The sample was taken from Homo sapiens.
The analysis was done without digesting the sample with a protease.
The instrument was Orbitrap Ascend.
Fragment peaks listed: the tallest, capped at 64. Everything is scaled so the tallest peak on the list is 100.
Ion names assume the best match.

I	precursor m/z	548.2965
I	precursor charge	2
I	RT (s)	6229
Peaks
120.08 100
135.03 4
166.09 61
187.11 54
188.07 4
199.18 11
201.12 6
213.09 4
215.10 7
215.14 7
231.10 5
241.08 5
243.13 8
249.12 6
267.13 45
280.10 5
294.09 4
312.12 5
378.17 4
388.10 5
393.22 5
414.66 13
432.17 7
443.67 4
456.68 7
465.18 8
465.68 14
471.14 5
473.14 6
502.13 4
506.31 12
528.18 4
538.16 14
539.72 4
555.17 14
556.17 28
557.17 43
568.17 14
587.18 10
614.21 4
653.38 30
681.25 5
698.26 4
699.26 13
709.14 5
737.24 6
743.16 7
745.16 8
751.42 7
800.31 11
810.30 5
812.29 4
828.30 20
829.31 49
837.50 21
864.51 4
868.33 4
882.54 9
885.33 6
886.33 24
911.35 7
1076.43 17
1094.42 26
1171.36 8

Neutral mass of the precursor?
1094.578 Da, where the mass equals 2 times (m/z − 1.00728).

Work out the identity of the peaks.
166.09	y1 +F
393.22	y3 +AR
506.31	y4 +I
653.38	y5 +F
837.50	y7 +AL
241.08	b2-H2O
312.12	b3-H2O
231.10	a2
120.08	immonium F

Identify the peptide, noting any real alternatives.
{"EEALFIARF": 0.99}

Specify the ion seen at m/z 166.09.
What appears at m/z 166.09 is y1, namely the last residue (F), charge 1+.

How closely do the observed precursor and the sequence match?
Referenced to the computed m/z of 548.2953, the error is +2.2 ppm.

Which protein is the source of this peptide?
UDP-GalNAc:beta-1,3-N-acetylgalactosaminyltransferase 2 (B3GALNT2, Q8NCR0), residues 185 to 193.